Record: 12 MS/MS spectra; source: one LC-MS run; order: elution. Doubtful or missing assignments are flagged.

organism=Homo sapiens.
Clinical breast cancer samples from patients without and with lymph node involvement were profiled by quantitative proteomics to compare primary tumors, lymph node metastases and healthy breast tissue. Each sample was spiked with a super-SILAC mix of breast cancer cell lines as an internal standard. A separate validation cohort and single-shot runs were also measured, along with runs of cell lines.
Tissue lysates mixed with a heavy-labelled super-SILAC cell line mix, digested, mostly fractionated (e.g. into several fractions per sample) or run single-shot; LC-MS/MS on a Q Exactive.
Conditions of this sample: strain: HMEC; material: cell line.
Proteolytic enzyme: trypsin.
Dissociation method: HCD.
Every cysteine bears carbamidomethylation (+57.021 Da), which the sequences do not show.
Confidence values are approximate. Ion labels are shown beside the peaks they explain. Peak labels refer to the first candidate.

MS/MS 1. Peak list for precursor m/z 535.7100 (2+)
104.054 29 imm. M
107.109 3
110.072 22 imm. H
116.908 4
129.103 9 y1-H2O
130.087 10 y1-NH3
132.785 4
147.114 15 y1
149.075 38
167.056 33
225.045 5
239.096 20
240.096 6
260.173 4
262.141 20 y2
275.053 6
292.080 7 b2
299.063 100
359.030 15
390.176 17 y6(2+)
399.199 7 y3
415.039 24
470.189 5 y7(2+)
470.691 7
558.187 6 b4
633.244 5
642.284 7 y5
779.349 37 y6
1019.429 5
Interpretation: MCHENHDK
Assignment confidence: high, 90%

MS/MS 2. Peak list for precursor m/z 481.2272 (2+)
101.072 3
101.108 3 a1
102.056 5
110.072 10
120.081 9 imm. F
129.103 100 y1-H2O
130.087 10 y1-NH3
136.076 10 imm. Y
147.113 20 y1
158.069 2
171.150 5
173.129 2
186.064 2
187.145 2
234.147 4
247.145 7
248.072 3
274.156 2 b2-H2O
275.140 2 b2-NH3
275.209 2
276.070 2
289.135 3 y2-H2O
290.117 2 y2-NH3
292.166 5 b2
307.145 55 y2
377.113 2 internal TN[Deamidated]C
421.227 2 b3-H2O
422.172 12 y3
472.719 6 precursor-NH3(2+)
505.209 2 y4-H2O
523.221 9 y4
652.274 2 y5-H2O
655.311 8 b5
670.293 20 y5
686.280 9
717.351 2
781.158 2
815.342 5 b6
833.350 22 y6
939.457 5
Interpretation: KYFTN[Deamidated]CK
Assignment confidence: very high, 99%

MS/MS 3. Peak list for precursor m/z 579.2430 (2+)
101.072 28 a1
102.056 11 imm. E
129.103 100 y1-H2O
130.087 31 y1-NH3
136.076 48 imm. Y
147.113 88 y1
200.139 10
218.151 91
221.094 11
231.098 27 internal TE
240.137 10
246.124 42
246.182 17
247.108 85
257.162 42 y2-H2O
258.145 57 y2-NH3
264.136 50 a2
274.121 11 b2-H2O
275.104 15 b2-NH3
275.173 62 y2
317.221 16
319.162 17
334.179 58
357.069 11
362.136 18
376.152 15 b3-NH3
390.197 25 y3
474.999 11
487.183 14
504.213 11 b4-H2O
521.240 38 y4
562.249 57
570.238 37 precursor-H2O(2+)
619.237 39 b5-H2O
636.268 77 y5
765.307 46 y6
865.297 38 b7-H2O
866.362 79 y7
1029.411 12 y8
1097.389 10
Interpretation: QYTEDMDQK
Assignment confidence: very high, 99%

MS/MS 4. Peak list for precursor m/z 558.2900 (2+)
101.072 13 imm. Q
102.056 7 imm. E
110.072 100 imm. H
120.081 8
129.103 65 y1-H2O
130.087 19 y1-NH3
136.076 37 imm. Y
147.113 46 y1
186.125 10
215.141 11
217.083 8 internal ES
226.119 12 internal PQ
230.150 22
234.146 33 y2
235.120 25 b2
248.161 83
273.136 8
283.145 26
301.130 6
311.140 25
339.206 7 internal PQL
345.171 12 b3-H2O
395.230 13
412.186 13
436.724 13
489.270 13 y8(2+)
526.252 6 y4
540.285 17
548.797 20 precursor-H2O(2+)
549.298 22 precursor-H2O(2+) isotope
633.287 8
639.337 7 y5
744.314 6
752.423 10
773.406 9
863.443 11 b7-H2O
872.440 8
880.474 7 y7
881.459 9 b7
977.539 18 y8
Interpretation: HPQLLYESK at M+1
Assignment confidence: high, 90%

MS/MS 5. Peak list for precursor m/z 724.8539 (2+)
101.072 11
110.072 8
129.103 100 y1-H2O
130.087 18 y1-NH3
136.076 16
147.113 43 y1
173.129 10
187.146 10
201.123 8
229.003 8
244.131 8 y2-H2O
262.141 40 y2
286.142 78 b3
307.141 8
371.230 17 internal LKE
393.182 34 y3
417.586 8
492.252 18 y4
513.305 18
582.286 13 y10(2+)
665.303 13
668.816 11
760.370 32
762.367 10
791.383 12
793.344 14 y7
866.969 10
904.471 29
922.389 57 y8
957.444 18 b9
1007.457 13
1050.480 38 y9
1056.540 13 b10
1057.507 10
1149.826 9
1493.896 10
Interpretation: LGDLKEEGDVMDK
Assignment confidence: very high, 99%

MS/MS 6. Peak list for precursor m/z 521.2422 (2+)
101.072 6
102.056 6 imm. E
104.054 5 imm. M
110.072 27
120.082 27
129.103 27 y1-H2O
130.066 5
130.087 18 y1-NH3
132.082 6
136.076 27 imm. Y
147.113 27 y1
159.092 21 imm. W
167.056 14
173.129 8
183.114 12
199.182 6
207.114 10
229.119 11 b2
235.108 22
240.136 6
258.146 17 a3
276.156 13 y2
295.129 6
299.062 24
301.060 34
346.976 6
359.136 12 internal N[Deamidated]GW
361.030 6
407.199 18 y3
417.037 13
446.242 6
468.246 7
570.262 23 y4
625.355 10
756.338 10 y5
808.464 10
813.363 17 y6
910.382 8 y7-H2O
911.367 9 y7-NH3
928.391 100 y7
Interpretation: LN[Deamidated]GWYMEK
Assignment confidence: very high, 99%

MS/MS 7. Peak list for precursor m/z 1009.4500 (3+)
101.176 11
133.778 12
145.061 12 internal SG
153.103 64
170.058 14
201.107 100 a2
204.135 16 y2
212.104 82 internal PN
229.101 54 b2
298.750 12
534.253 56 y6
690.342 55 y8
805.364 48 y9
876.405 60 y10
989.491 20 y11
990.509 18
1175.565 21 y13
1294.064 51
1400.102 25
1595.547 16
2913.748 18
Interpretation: PMPNPNPNHPSSSGSFSDADLADGVSGGEGK at M+1
Assignment confidence: low, 50%
Also possible: PMPNPN[Deamidated]PNHPSSSGSFSDADLADGVSGGEGK [very low, 20%]; PMPNPNPN[Deamidated]HPSSSGSFSDADLADGVSGGEGK [very low, 20%]

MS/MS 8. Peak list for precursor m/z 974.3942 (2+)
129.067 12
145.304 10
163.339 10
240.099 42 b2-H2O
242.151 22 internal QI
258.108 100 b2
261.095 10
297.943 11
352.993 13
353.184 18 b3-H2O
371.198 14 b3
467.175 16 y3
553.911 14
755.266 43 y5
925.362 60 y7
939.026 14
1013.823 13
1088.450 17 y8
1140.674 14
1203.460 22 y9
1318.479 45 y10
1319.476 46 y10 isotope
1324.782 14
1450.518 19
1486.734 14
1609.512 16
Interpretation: EQIQMDDYGLCQCCK
Assignment confidence: very high, 99%

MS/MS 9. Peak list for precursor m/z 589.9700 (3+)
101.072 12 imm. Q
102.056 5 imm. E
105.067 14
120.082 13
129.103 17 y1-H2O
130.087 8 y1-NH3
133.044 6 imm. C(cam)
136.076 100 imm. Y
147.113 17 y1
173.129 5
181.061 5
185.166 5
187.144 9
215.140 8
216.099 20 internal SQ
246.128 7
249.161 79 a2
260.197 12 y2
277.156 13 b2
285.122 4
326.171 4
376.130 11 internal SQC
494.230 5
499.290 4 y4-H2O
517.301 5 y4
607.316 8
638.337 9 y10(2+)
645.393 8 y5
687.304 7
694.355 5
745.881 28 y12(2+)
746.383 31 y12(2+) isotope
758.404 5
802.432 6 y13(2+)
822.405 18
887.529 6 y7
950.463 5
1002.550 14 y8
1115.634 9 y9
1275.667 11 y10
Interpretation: YISQCIDEIKQELK at M+1
Assignment confidence: moderate, 70%
Also possible: YISQ[Deamidated]CIDEIKQELK [very low, 20%]

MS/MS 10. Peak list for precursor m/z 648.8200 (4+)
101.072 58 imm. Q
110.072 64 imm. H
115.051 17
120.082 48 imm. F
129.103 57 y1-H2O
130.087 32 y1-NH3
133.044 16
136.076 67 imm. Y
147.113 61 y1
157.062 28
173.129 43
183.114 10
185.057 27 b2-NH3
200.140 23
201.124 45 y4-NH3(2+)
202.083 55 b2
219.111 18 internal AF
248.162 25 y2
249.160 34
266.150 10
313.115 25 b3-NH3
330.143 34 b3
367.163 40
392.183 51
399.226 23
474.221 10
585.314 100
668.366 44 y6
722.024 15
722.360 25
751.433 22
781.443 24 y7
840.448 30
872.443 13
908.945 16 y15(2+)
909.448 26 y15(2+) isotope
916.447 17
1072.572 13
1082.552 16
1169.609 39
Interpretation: SNQVAFQHFQELDEHISYVATK at M+1
Assignment confidence: moderate, 80%
Also possible: SNQVAFQHFQ[Deamidated]ELDEHISYVATK [very low, 5%]; SNQVAFQ[Deamidated]HFQELDEHISYVATK [very low, 5%]

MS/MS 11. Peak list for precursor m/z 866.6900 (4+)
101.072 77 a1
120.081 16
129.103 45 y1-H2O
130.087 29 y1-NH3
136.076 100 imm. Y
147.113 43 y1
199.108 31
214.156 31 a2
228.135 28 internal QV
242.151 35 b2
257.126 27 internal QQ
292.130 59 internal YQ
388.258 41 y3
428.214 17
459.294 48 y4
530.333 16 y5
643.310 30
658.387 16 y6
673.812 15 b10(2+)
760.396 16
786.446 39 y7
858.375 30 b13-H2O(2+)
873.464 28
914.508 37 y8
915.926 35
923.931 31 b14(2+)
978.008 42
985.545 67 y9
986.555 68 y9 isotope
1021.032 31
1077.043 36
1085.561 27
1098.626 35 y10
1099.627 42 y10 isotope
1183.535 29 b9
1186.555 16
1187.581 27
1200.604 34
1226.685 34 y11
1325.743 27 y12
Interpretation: QLQEQHYQQYMQQLYQVQLAQQQAALQK at M+1
Assignment confidence: high, 90%

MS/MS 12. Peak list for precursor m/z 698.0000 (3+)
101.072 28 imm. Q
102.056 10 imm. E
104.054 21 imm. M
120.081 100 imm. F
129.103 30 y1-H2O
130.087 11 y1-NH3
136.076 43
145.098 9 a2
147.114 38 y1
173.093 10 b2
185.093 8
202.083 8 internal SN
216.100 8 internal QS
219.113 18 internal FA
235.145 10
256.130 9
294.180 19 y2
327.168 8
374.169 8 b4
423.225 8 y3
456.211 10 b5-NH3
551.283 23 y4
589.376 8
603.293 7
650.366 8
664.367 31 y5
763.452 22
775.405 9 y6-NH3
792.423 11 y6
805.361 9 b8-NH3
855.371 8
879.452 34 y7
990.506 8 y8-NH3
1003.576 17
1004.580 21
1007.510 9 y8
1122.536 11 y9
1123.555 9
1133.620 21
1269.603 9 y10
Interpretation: ATSNVFAMFDQSQIQEFK at M+1
Assignment confidence: low, 60%
Also possible: ATSN[Deamidated]VFAMFDQSQIQEFK [very low, 30%]